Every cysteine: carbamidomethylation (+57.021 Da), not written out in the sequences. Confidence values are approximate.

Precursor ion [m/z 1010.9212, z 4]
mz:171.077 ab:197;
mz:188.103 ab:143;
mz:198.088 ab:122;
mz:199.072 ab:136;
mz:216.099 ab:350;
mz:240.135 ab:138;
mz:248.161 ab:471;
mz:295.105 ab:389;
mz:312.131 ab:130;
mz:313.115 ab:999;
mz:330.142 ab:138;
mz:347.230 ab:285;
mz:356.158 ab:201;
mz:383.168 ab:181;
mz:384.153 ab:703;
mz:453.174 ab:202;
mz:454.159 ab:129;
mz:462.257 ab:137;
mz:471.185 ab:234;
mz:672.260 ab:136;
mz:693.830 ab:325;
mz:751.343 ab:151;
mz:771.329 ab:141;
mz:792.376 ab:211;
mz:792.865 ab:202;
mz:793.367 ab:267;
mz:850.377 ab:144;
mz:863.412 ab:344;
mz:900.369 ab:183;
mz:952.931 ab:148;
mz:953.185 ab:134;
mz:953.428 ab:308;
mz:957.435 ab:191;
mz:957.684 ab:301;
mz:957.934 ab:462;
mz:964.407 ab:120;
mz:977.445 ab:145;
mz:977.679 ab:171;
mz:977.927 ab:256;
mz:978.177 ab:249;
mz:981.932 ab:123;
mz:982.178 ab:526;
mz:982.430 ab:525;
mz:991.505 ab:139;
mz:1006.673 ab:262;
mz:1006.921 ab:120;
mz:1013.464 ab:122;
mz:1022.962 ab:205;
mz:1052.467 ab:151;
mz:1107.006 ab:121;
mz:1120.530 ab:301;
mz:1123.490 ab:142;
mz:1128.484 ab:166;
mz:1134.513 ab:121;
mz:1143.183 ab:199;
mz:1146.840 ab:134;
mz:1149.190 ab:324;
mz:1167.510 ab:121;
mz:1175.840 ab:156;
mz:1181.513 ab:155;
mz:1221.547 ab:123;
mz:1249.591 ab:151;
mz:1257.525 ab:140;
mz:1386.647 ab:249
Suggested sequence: QSNASS[Phospho]DVEVEEKETSVSKEDT[Phospho]DHEEKASNEDVTK - less likely or QSNASS[Phospho]DVEVEEKETSVS[Phospho]KEDTDHEEKASNEDVTK - less likely or QSNASS[Phospho]DVEVEEKETS[Phospho]VSKEDTDHEEKASNEDVTK - less likely or QSNASSDVEVEEKETSVS[Phospho]KEDT[Phospho]DHEEKASNEDVTK - less likely
Fragment ions (first sequence): 313.115 -> b3-NH3, 384.153 -> b4-NH3, 248.161 -> y2, 216.099 -> b2, 863.412 -> y8, 693.830 -> y12++, 347.230 -> y3, 793.367 -> y14-H3PO4++ isotope, 1006.673 -> p-NH3++++, 1386.647 -> y12, 471.185 -> b5-NH3, 792.376 -> y7, 792.865 -> y14-H3PO4++, 900.369 -> b9-H3PO4, 383.168 -> b4-H2O, 1128.484 -> b11-H3PO4, 1249.591 -> y11, 751.343 -> y13++, 850.377 -> y15-H3PO4++, 188.103 -> a2, 771.329 -> b8-H3PO4, 1257.525 -> b12-H3PO4, 991.505 -> y9, 330.142 -> b3, 462.257 -> y4, 199.072 -> b2-NH3, 672.260 -> b7-H3PO4, 312.131 -> b3-H2O, 198.088 -> b2-H2O, 1006.921 -> p-NH3++++ isotope

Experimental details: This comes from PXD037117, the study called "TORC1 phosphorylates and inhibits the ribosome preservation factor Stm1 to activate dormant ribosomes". Organisms in this study: Saccharomyces cerevisiae and Homo sapiens. Recorded for this sample: extract: phosphopeptides (Fe(III)-IMAC enrichment). The data come from Orbitrap Fusion Lumos.